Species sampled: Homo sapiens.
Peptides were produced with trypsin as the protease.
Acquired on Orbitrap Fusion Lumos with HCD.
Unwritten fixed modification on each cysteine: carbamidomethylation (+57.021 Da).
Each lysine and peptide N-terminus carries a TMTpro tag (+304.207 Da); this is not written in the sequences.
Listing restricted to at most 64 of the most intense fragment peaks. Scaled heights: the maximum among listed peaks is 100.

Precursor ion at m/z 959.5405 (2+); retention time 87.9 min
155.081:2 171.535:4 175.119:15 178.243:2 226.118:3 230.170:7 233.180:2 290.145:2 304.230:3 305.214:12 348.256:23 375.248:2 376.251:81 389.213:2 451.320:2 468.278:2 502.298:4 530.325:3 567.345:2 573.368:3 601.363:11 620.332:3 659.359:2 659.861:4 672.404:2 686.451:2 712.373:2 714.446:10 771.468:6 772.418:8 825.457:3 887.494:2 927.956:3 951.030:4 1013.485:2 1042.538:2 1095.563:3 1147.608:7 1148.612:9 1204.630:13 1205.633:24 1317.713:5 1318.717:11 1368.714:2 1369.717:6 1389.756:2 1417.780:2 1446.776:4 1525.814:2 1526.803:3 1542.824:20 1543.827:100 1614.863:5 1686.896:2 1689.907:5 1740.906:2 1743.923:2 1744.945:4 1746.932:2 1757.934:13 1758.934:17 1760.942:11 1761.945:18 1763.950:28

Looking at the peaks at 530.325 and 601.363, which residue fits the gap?
The gap is 71.038, which matches alanine (A), residue mass 71.037.

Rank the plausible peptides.
APGAIGPYSQAVLVDR (99%)

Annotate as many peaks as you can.
376.25	b1
348.26	a1
1542.82	y15
175.12	y1
1204.63	y11
305.21	intact tag
601.36	b4
714.45	b5
1148.61	y10 M+1
1147.61	y10
771.47	b6
1317.71	b11
951.03	precursor-NH3++
502.30	y4
530.33	b3
226.12	internal PGA
573.37	a4
887.49	y8
389.21	y3
672.40	y6
686.45	a5
659.36	y12++
290.15	y2